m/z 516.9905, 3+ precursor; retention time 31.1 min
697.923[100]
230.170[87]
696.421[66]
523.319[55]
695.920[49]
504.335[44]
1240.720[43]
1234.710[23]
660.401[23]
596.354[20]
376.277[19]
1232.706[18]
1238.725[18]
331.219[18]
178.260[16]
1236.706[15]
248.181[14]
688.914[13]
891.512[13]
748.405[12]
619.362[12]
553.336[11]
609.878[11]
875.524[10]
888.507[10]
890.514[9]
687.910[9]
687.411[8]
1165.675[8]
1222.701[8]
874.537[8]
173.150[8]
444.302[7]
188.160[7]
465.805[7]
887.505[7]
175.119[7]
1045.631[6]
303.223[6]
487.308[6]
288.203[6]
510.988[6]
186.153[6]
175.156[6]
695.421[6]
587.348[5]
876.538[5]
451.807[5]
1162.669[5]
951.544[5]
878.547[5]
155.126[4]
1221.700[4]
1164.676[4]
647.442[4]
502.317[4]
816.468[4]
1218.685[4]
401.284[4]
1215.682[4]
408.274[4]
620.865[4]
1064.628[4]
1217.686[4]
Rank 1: [TMT6plex]-TIK[TMT6plex]EDQK[TMT6plex]
Probability: 0.99
Modified residues: a TMT 6/10/11-plex tag on the N-terminus, a TMT 6/10/11-plex tag on K3 and a TMT 6/10/11-plex tag on K7
Chemical formula: C60[13C]12H124N13[15N]3O20
Monoisotopic mass: 1547.9491 Da
Error: +0.3 ppm
Share of listed intensity explained: 34%
Backbone bonds with an ion: 6 of 6
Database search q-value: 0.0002
Measured neutral mass: 1547.950 Da
Order not fixed by the main ion series: none
Peak annotations:
- tag ion, 230.170
- a(1)+, 303.223
- b(1)+, 331.219
- y(1)+, 376.277
- b(3)++, 401.284
- b(2)+, 444.302
- b(4)++, 465.805
- y(2)-NH3+, 487.308
- y(2)+, 504.335
- prec-H2O+++, 510.988
- b(5)++, 523.319
- y(5)++, 553.336
- b(6)++, 587.348
- y(6)++, 609.878
- y(3)+, 619.362
- y(4)+, 748.405
- b(5)+, 1045.631

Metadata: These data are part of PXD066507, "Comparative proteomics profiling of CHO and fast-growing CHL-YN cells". The sample was taken from Cricetulus griseus. Sample details: tmt channels: CHO-K1-IgG cells, CHL-YN-IgG cells, lung tissue (triplicates); fraction: 12. Enzymatic digestion was performed using trypsin. Setup: Orbitrap Fusion Lumos, HCD.